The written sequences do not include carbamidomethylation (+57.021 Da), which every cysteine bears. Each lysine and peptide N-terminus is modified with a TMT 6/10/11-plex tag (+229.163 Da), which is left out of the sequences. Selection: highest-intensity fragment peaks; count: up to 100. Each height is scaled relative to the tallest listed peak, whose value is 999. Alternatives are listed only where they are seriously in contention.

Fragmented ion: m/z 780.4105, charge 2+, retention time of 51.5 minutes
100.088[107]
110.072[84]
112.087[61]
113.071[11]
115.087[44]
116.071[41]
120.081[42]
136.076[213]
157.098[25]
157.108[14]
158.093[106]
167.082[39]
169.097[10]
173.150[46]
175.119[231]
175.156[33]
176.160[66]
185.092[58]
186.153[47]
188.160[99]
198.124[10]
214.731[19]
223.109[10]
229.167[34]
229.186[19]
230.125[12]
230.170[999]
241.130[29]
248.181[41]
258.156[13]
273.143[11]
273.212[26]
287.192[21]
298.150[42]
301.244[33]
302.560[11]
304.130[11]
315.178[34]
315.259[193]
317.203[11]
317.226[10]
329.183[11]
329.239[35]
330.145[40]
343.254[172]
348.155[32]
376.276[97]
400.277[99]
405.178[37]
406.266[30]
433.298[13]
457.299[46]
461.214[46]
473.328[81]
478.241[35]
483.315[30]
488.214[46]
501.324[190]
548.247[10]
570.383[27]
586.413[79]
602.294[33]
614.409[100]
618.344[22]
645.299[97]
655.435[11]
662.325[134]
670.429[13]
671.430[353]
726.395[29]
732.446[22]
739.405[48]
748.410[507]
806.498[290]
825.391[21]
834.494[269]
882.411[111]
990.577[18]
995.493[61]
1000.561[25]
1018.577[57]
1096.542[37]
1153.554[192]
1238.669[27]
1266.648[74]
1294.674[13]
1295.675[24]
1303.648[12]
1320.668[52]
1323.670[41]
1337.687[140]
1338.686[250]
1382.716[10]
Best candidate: LGTLGYPSYGM(+15.99)R
Confidence: firm
Modified residues: oxidation on M11 | Formula: C67[13C]4H111N16[15N]O20S | Theoretical neutral mass: 1558.8017 Da | Matched intensity: 65% | Protein: Fibronectin type III and SPRY domain-containing protein 2 (Fsd2, Q8BZ52) | Precursor neutral mass: 1558.806 Da
Fragment assignments:
ion	m/z
y1	175.119
b1	343.254
b2	400.277
b3	501.324
b4	614.409
b5	671.430
b6	834.494
b8	1018.577
b10	1238.669
y1-H2O	157.108
y1-NH3	158.093
y2-CH4SO	258.156
y3-CH4SO	315.178
y4-CH4SO	478.241
y6-CH4SO	662.325
y7-CH4SO	825.391
y8-CH4SO	882.411
y9-CH4SO	995.493
y10-CH4SO	1096.542
b3-H2O	483.315
b8-H2O	1000.561
a1	315.259
a3	473.328
a4	586.413
a6	806.498
precursor-CH4SO(2+)	748.410
int GTLG	329.183
int YPS-H2O	330.145
int YPS	348.155
int GYPS	405.178
imm. R-NH3	112.087
imm. Y	136.076
intact tag	230.170

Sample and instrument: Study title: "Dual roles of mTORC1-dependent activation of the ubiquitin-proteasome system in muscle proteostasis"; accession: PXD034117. Species sampled: Mus musculus. Experimental condition: material: skeletal muscle. The protein sample was treated with trypsin for digestion. The experiment used Q Exactive HF as its mass spectrometer.